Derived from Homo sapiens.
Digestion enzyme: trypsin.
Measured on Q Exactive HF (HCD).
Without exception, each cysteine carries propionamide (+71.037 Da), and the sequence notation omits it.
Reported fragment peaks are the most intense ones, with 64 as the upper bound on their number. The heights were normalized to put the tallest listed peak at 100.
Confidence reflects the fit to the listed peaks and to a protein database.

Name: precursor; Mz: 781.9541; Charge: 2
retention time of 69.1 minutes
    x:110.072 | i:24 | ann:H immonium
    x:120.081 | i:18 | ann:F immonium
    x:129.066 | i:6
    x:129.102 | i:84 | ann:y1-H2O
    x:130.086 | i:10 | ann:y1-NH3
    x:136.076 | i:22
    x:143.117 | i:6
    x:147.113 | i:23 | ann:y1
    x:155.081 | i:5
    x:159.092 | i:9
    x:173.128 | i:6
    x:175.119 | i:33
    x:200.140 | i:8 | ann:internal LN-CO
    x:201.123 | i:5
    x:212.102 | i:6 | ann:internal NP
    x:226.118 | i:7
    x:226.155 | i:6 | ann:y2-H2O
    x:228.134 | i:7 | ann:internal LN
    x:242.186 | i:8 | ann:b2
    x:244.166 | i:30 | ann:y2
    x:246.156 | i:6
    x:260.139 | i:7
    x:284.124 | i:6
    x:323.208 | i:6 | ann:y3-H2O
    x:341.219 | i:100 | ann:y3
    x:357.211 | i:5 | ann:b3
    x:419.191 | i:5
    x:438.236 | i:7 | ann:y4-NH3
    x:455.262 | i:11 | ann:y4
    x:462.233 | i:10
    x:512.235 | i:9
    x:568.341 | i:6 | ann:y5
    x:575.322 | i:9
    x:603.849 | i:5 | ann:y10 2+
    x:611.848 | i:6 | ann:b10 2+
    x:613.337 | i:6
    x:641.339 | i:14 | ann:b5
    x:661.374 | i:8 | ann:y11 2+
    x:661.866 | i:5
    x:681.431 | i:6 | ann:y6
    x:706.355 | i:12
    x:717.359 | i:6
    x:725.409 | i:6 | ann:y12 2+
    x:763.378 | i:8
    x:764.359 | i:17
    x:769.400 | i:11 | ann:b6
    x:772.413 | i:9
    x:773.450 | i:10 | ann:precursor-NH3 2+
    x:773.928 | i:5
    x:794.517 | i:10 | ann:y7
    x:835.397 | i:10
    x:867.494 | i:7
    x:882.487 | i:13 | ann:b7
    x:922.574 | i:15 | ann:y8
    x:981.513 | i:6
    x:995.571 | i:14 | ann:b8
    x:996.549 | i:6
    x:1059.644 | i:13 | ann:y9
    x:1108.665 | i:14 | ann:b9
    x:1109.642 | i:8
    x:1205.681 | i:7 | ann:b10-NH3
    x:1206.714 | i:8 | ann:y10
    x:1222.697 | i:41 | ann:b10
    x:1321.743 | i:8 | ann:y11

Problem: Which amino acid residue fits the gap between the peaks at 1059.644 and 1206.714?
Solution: The interval measures 147.070 and matches phenylalanine (F), residue mass 147.068.

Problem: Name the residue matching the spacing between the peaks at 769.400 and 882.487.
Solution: The residue matching the gap of 113.087 is leucine or isoleucine (L/I), residue mass 113.084.

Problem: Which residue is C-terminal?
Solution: Residue: lysine (K).

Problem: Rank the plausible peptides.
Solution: LKDFHQLLLNPPK
Probability correct: 0.99
Other candidates: none in contention

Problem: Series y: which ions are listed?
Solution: y1, y2, y3, y4, y5, y6, y7, y8, y9, y10, y11 and y12.

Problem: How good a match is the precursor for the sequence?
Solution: Taking 781.9563 as the calculated m/z, the error equals -2.8 ppm.

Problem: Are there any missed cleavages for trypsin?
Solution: The chain stayed uncut after K2, which makes 1.